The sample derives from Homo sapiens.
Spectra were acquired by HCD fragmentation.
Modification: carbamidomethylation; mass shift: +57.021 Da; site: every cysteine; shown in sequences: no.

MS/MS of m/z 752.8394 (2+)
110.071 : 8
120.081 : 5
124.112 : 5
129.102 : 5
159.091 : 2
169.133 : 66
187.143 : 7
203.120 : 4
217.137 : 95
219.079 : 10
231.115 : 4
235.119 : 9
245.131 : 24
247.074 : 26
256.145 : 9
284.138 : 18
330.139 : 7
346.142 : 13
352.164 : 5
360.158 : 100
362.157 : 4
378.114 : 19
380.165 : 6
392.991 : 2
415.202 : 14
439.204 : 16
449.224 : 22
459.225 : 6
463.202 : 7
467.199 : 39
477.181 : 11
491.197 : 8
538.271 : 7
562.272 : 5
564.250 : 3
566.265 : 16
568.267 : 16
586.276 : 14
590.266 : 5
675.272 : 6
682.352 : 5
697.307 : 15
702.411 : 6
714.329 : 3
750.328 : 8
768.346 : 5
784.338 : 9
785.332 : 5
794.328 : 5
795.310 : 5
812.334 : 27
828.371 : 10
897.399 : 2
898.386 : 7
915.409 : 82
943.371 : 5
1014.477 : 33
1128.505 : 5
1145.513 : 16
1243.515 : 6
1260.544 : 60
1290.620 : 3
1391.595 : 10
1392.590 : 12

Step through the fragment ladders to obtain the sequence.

With a charge of 2+, the precursor at m/z 752.8394 amounts to 1503.664 Da as a neutral molecule.

Start at 19.018 (water plus a proton) and follow the y series from the C-terminus:
y2 352.164: +333.146 = a gap, perhaps F + W
y4 586.276: +234.112 = a gap, perhaps A + Y, or F + S, or H + P
y5 714.329: +128.053 = Q
y6 828.371: +114.042 = N
y7 915.409: +87.038 = S
y8 1014.477: +99.068 = V
y9 1145.513: +131.036 = M
y10 1260.544: +115.031 = D
y11 1391.595: +131.051 = M
Subtract the last y ion from the whole peptide (MH+): 113.08 = L/I

b series, N-terminal residue first, counted from a proton (1.007):
b2 245.131: +244.124 = a gap, perhaps F + P, or L/I + M
b3 360.158: +115.027 = D
b4 491.197: +131.039 = M
b5 590.266: +99.069 = V

Sequence with mass gaps: LMDMVSNQ[234.112][333.146]. I and L are not distinguished.

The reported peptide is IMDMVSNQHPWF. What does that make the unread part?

Gap 234.112 -> HP (234.112)
Gap 333.146 -> WF (333.148)
Peptide mass: 1503.664 Da (calculated).

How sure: secure
Matched peaks: y2 = 352.16, y4 = 586.28, y5 = 714.33, y6 = 828.37, y7 = 915.41, y8 = 1014.48, y9 = 1145.51, y10 = 1260.54, y11 = 1391.60, b2 = 245.13, b3 = 360.16, b4 = 491.20, b5 = 590.27, y4-H2O = 568.27, y5-NH3 = 697.31, y7-H2O = 897.40, y7-NH3 = 898.39, y9-H2O(2+) = 564.25, y10-NH3 = 1243.52, a2 = 217.14, a4 = 463.20, a5 = 562.27, MV-CO internal = 203.12, MD-CO internal = 219.08, MV internal = 231.12, HP internal = 235.12, MD internal = 247.07, PW-CO internal = 256.15, PW internal = 284.14, SNQ internal = 330.14, DMV internal = 346.14, MDM internal = 378.11, NQH internal = 380.17, SNQH internal = 467.20, MDMV internal = 477.18, imm. H = 110.07, imm. F = 120.08, imm. W = 159.09, y11 13C = 1392.59